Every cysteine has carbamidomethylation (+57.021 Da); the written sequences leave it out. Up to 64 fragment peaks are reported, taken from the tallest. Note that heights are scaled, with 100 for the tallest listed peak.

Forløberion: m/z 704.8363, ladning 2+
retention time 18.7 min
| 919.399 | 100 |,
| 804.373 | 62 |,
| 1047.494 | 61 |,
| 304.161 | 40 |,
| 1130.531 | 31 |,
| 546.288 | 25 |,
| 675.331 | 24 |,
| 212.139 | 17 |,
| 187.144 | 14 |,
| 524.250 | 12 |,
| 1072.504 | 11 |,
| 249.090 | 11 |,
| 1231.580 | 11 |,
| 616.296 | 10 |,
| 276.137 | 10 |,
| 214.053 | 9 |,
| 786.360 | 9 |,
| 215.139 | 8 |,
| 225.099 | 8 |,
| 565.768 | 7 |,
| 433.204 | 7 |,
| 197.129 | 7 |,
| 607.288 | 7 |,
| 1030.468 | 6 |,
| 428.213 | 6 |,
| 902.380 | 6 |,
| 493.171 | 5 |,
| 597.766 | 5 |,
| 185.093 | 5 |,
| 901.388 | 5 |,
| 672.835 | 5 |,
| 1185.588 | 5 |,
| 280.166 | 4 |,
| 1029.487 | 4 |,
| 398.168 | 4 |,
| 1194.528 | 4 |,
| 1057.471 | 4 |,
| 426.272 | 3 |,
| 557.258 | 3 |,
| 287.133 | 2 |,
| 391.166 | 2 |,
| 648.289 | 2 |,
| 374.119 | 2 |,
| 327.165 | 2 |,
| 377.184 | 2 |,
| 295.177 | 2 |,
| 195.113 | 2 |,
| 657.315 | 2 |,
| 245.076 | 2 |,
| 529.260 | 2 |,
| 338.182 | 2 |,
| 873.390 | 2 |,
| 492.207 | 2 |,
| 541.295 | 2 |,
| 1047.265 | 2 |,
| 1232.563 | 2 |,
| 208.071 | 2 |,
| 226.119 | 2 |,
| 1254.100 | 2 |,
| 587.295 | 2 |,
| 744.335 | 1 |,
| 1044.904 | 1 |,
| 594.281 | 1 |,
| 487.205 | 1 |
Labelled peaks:
919.40,y7
804.37,y6
1047.49,y8
304.16,y2
1130.53,y9-CH4SO
546.29,y4
675.33,y5
187.14,a2
524.25,y8²⁺
249.09,internal-TM[Oxidation]
1231.58,y10-CH4SO
616.30,y10-CH4SO²⁺
276.14,internal-M[Oxidation]K
786.36,y6-H2O
215.14,b2
565.77,y9-CH4SO²⁺
433.20,y3
197.13,b2-H2O
1030.47,y8-NH3
902.38,y7-NH3
597.77,y9²⁺
901.39,y7-H2O
672.84,prec-CH4SO²⁺
1029.49,y8-H2O
1194.53,y9
426.27,b4-CH4SO
287.13,y2-NH3
391.17,internal-M[Oxidation]KD
648.29,y10²⁺
374.12,internal-DEE
377.18,internal-TM[Oxidation]K
657.32,y5-H2O
245.08,internal-DE
529.26,y4-NH3
541.30,b5-CH4SO
487.21,internal-DEEL
Top hit: ITM[Oxidation]KDEELEER (confidence 0.99)
Mods: oxidation on M3; Elemental formula: C57H97N15O24S; Monoisotopic mass: 1407.6552 Da; Precursor mass error: +2.0 ppm; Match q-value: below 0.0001; Protein match: Uncharacterized protein (LMXM_22_0730, E9AVQ7); Observed mass: 1407.658 Da; Order taken from the database: E10-R11

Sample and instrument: The sample under study is from Leishmania mexicana MHOM/GT/2001/U1103. The study asks how loss of the axonemal protein CFAP44 changes the protein composition of the Leishmania mexicana flagellar axoneme. Flagellar skeletons were purified from CFAP44 knockout promastigotes and the parental Cas9 T7 line and compared by label-free quantitative proteomics. Sample conditions: strain: MHOM/GT/2001/U1103 Cas9 T7; material: flagellar skeletons (axonemes) of promastigotes; genotype: parental (Cas9 T7); extract: detergent- and salt-insoluble flagellar skeleton fraction. The protein sample was treated with trypsin for digestion. Fragmentation was carried out by HCD, with Q Exactive as the instrument.